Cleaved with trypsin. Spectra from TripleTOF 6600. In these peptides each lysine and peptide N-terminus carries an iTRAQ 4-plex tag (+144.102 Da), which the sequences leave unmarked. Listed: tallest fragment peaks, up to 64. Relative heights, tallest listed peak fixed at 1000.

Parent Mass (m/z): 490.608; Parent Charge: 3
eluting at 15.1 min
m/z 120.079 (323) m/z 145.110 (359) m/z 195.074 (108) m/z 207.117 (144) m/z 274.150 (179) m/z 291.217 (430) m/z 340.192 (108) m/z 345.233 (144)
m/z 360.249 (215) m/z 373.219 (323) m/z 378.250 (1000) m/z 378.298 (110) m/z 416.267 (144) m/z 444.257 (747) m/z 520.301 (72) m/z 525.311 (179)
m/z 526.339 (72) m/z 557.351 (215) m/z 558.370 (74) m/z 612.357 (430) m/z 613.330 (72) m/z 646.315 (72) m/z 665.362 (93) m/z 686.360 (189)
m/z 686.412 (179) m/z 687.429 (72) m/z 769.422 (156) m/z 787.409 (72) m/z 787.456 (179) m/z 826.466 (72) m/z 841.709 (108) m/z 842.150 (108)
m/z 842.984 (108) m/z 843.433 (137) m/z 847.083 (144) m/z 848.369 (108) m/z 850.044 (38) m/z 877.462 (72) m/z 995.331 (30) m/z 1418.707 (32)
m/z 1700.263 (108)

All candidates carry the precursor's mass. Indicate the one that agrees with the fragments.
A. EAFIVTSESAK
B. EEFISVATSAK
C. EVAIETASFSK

C fits best. The counts of b and y ions that match are 3 for A, 2 for B and 10 for C.

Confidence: 99%
Identified fragments: 120.079 (F immonium) | 145.110 (intact tag) | 274.150 (b(1)) | 291.217 (y(1)) | 345.233 (a(2)) | 360.249 (y(2)-H2O) | 373.219 (b(2)) | 378.250 (y(2)) | 416.267 (a(3)) | 444.257 (b(3)) | 525.311 (y(3)) | 557.351 (b(4)) | 612.357 (y(4)) | 665.362 (y(5)-H2O) | 686.360 (b(5)) | 769.422 (b(6)-H2O) | 787.409 (b(6))